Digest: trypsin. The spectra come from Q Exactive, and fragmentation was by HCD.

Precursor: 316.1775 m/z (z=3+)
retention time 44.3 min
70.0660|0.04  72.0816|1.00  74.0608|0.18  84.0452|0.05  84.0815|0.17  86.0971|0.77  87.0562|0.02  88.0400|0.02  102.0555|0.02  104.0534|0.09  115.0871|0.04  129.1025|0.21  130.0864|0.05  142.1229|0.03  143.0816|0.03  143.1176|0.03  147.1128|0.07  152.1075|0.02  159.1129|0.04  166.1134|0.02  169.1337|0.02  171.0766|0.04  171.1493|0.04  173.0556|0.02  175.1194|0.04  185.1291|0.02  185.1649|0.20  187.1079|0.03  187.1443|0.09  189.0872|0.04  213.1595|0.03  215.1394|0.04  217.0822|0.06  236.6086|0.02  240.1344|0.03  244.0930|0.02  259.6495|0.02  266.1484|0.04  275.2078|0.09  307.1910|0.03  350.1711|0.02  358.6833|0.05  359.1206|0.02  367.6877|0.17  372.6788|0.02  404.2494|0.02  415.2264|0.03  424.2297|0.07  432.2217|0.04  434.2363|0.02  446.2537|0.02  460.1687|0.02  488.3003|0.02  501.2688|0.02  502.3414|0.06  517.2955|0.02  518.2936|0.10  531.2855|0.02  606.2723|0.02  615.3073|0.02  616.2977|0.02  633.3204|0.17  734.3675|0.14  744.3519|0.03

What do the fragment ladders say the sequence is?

The 3+ precursor at m/z 316.1775 corresponds to a neutral mass of 945.511 Da.

Reading from the C-terminal end, the y series starts at water plus a proton (19.018):
y1 147.1128: +128.0950 = K
y2 275.2078: +128.0950 = K
y3 404.2494: +129.0416 = E
y4 518.2936: +114.0442 = N
y5 633.3204: +115.0268 = D
y6 734.3675: +101.0471 = T
Last y -> MH+ (whole peptide): 212.15 = a gap (could be L/I + V, in either order)

Sequence with mass gaps: [212.15]TDNEKK.

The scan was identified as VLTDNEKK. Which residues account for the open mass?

212.15 Da is VL, whose residues add up to 212.152.
Whole peptide: calculated 945.513 Da, measured 945.511.

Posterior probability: 99%
Labelled peaks:
* 72.0816 = imm(V)
* 74.0608 = y1 2+
* 84.0452 = imm(E-H2O)
* 84.0815 = imm(K-NH3)
* 86.0971 = imm(L/I)
* 87.0562 = imm(N)
* 88.0400 = imm(D)
* 102.0555 = imm(E)
* 129.1025 = y1-H2O
* 130.0864 = y1-NH3
* 147.1128 = y1
* 185.1649 = a2
* 187.1443 = int(LT-CO)
* 189.0872 = int(TD-CO)
* 213.1595 = b2
* 215.1394 = int(LT)
* 217.0822 = int(TD)
* 244.0930 = int(NE)
* 259.6495 = y4 2+
* 275.2078 = y2
* 358.6833 = y6-H2O 2+
* 359.1206 = int(DNE)
* 367.6877 = y6 2+
* 404.2494 = y3
* 415.2264 = y7-H2O 2+
* 424.2297 = y7 2+
* 460.1687 = int(TDNE)
* 501.2688 = y4-NH3
* 518.2936 = y4
* 615.3073 = y5-H2O
* 616.2977 = y5-NH3
* 633.3204 = y5
* 734.3675 = y6